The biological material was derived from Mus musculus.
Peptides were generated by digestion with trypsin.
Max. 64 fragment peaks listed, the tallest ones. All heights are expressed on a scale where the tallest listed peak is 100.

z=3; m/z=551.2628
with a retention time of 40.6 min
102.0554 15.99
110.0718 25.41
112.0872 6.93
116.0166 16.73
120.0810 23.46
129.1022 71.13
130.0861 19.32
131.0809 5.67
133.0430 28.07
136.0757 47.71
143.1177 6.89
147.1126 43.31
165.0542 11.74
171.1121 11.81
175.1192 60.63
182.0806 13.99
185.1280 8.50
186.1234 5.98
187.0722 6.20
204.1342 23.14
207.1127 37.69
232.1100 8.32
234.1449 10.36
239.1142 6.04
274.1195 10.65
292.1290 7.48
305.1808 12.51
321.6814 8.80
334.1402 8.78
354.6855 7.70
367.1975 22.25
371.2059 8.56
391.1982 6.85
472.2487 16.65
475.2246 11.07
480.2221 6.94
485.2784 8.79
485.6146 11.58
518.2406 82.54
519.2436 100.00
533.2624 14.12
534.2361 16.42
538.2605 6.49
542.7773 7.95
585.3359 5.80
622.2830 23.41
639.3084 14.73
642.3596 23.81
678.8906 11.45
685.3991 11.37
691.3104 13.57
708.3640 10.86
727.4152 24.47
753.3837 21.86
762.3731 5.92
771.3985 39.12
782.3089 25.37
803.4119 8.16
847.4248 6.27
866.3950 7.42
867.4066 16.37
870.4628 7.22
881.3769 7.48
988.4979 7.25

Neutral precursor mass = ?
In daltons, 1650.767, from (m/z − 1.00728) × 3.

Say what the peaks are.
147.1126 y1 +K
234.1449 y2 +S
371.2059 y3 +H
472.2487 y4 +T
585.3359 y5 +L
642.3596 y6 +G
321.6814 y6++
771.3985 y7 +Q(+0.98)
870.4628 y8 +V
622.2830 b5
782.3089 b6 +C(+57.02)
881.3769 b7 +V
534.2361 b9++ +Q(+0.98)G
129.1022 y1-H2O
130.0861 y1-NH3
753.3837 y7-H2O
110.0718 H immonium
133.0430 C(cam) immonium
136.0757 Y immonium

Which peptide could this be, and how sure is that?
KYNTDC(+57.02)VQ(+0.98)GLTHSK
Confidence in the match: secure

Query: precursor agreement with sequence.
The m/z calculates to 551.2630, so the error is -0.4 ppm.